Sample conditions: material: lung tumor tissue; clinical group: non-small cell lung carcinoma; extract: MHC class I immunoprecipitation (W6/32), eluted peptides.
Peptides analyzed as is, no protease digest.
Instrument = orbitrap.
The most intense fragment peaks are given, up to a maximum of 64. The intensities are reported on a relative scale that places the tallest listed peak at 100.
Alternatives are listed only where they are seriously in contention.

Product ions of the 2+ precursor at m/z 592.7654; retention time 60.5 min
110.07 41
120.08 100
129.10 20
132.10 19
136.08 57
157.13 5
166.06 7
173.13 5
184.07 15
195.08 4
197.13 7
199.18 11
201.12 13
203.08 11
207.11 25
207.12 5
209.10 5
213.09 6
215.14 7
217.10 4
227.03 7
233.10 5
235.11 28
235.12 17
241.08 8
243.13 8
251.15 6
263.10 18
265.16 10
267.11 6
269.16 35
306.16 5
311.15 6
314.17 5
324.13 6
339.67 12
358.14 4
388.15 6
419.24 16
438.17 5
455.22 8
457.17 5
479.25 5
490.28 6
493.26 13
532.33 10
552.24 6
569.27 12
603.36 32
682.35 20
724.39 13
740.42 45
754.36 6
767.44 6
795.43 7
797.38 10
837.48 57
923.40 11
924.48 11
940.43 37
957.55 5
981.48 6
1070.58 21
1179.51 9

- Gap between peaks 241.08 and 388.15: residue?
  The spacing of 147.07 matches phenylalanine (F), whose residue mass is 147.07.

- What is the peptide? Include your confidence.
  1) (pyro)-QEFDINGEHL | very strong

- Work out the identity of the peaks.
  y1+: 132.10
y2+: 269.16
y4+: 455.22
y5+: 569.27
y6+: 682.35
y7+: 797.38
b2+: 241.08
b3+: 388.15
y2-H2O+: 251.15
y5-NH3+: 552.24
a2+: 213.09
int. GEH: 324.13
int. NGEH: 438.17
immonium H: 110.07
immonium F: 120.08